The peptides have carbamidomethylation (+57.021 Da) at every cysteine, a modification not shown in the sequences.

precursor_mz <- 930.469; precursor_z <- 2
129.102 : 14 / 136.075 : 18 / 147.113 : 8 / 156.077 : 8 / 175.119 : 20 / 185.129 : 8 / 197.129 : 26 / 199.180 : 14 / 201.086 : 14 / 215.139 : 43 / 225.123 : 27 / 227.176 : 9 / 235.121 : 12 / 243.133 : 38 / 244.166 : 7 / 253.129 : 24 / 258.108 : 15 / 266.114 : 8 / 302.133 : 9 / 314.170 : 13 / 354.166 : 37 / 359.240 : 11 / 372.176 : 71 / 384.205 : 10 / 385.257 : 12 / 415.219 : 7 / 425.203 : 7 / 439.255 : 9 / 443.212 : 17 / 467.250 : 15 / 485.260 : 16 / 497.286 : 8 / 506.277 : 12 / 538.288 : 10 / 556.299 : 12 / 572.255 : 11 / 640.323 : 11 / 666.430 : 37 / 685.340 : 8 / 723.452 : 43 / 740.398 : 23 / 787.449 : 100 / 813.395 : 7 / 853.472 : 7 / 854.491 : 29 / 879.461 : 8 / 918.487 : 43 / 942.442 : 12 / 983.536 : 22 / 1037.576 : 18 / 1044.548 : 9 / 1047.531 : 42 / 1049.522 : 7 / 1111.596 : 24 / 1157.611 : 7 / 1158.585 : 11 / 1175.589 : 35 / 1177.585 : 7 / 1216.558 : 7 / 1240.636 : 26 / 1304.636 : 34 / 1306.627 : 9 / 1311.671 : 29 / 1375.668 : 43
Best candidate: EIEIAEQEMPALM[Oxidation]ALR
Confidence: high, 99%
Close rivals: -
Elemental formula: C79H134N20O27S2
Calculated monoisotopic mass: 1858.9169 Da
Explained intensity: 70%
Bond coverage: 11 of 15
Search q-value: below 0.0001
Precursor neutral mass: 1858.923 Da
Order taken from the database: E1-I2, P10-L12, A14-L15
Ion assignments: 175.119 y1, 185.129 IA internal, 201.086 AE internal, 215.139 a2, 225.123 b2-18, 243.133 b2, 258.108 EQ internal, 314.170 EIA internal, 354.166 b3-18, 359.240 y3, 372.176 b3, 443.212 EIAE internal, 467.250 b4-18, 485.260 b4, 506.277 y4, 538.288 b5-18, 556.299 b5, 685.340 b6, 723.452 y7-64, 787.449 y7, 813.395 b7, 854.491 y8-64, 918.487 y8, 942.442 b8, 983.536 y9-64, 1047.531 y9, 1111.596 y10-64, 1175.589 y10, 1240.636 y11-64, 1304.636 y11, 1311.671 y12-64, 1375.668 y12

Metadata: The specimen is from Mus musculus. Recorded for this sample: strain: C57BL/6; material: jejunum enterocytes. The digesting enzyme was trypsin. The fragments were produced by HCD.